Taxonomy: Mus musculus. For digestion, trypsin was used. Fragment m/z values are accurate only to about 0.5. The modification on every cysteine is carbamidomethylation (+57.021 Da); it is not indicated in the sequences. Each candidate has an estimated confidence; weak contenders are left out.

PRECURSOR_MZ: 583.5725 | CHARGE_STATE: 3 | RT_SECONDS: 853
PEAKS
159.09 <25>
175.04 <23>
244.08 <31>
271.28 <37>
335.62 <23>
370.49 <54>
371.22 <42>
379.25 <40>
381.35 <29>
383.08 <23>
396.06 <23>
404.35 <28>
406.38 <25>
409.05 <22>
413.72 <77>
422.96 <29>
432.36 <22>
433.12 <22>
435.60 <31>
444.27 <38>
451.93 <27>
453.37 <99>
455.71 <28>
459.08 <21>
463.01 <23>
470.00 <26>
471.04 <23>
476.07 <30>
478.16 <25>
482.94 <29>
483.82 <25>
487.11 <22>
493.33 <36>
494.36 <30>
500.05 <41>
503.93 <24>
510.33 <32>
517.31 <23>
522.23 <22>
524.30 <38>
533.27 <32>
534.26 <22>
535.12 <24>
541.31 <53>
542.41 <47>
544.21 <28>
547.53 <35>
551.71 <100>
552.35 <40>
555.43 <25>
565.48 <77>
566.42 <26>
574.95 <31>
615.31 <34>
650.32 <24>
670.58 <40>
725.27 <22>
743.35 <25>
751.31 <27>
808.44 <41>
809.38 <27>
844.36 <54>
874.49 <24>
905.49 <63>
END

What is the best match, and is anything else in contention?
KCDHESSPGTDEDKSG - 0.99

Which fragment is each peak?
406.38: y4; 650.32: y6; 751.31: y7; 808.44: y8; 905.49: y9; 453.37: y9 2+; 404.35: b3; 541.31: b4; 379.25: b6 2+; 844.36: b7; 422.96: b7 2+; 500.05: b9 2+; 517.31: y5-H2O; 271.28: b4 2+ or b2-H2O; 809.38: y8 isotope

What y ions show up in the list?
y4, y6, y7, y8 and y9.

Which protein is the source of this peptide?
Peptidyl-prolyl cis-trans isomerase G (Ppig, A2AR02), residues 737 to 752.